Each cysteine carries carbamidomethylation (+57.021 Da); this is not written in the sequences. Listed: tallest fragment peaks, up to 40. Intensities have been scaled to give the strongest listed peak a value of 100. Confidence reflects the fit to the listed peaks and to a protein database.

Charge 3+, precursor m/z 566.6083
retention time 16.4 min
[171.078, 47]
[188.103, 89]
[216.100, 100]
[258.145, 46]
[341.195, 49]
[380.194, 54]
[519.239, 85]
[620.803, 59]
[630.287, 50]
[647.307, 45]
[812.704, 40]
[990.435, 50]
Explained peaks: a_2 188.103, b_2 216.100, y_2-H2O 258.145, int. IEH 380.194, y_4 519.239, y_10++ 620.803, y_5-NH3 630.287, y_5 647.307, y_8 990.435
Top candidate: NTIEHLTNQQNEEK
P(correct): 0.90
Mods: none
Theoretical neutral mass: 1696.8016 Da
Intensity explained: 81%
Backbone bonds with an ion: 5 of 13
Order not shown by the fragments: N1-T2, I3-E4, H5-L6, T7-Q9, N11-K14

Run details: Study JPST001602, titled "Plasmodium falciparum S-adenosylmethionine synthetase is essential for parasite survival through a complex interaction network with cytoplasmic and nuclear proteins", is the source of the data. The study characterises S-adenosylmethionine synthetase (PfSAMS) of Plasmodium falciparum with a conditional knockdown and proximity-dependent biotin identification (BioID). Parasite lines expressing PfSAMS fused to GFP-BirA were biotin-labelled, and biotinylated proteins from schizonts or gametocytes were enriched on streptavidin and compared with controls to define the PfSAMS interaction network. Conditions of this sample: organism: Plasmodium falciparum; strain: NF54; extract: streptavidin pull-down of biotinylated proteins; method: nanoLC-MS/MS Orbitrap Exploris 480 DDA positive mode. The proteins underwent trypsin digestion. Fragmentation method: HCD.